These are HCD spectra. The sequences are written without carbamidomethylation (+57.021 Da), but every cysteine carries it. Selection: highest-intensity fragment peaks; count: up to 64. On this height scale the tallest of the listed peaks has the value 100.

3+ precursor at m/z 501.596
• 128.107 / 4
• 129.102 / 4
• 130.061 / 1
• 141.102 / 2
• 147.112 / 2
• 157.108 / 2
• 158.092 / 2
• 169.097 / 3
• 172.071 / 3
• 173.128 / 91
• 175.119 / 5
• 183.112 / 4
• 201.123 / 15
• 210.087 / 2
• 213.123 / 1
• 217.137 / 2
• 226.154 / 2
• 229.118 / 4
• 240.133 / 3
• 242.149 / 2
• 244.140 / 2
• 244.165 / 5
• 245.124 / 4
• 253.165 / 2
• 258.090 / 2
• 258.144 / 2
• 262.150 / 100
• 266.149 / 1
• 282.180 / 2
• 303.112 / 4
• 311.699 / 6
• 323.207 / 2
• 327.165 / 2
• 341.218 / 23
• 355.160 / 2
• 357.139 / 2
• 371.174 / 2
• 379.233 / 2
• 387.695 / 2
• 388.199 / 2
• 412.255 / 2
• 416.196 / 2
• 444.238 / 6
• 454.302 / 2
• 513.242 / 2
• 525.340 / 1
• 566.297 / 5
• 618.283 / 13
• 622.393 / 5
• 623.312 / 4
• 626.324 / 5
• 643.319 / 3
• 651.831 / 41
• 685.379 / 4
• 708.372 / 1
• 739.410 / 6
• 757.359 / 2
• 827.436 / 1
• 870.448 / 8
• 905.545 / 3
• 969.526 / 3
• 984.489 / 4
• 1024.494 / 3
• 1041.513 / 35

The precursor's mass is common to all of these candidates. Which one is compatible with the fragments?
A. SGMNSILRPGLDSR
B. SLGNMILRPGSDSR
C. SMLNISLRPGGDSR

Best fit: B

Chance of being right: 99%
Identified fragments:
157.108,y1-H2O
158.092,y1-NH3
172.071,int GN
173.128,a2
175.119,y1
183.112,b2-H2O
201.123,b2
240.133,b3-H2O
244.140,y2-H2O
245.124,y2-NH3
258.144,b3
262.150,y2
303.112,int GNM
355.160,b4-NH3
357.139,int PGSD
387.695,y7++
416.196,int LGNM
444.238,y8++
566.297,y10++
618.283,y6
643.319,y12-NH3++
651.831,y12++
708.372,y13++
757.359,y7-NH3
870.448,y8-NH3